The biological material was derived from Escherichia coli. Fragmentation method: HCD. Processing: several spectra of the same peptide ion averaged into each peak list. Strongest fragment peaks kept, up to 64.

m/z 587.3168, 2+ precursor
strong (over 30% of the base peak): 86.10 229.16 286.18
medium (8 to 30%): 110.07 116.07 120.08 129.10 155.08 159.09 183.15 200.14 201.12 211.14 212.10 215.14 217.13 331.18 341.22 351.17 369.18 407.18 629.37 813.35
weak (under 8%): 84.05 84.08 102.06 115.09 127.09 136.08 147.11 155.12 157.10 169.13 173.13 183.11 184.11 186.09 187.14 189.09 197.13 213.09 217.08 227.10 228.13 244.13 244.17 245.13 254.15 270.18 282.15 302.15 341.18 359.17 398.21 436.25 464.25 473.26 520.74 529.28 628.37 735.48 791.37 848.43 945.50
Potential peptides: {"GVLLFDAPEGR": "90%"}
Theoretical neutral mass: 1172.6190 Da; Explained intensity: 17%; Bonds covered: 4 of 10; Residues whose order the peaks leave open: G1-V2, F5-D6, A7-R11
Identified fragments:
  84.05 immonium E-H2O
  86.10 immonium L/I
  102.06 immonium E
  120.08 immonium F
  129.10 a2
  157.10 b2
  270.18 b3
  529.28 y5
  791.37 y7